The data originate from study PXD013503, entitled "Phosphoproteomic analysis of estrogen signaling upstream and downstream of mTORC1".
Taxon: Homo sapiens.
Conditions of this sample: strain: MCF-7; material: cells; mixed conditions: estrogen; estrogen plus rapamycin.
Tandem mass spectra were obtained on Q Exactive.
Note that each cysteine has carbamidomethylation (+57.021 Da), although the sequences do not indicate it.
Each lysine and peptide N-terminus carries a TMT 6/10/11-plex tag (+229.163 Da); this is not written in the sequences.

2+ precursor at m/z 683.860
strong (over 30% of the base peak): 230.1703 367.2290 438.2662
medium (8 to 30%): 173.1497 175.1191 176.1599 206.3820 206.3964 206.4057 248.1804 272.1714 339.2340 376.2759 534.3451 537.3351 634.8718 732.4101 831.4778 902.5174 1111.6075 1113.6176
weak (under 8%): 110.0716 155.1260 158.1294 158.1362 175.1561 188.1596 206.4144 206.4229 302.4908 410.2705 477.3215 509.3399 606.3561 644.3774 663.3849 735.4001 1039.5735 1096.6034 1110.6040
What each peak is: y1 +K 376.28, y2 +T 477.32, y3 +G 534.35, y4 +E 663.38, b1 +H 367.23, b2 +A 438.27, b3 +V 537.34, y5-H3PO4 732.41, y6-H3PO4 831.48, y7-H3PO4 902.52, b4-H3PO4 606.36, b5-H3PO4 735.40, a1 339.23, a2 410.27, a3 509.34, p-H3PO4 2+ 634.87, imm. H 110.07, tag ion 230.17
Match: HAVS[+79.9663]EGTK, very high
PTMs: phosphorylation on S4
Calculated mass: 1365.7059 Da
Explained intensity: 64%
Order not fixed by the main ion series: none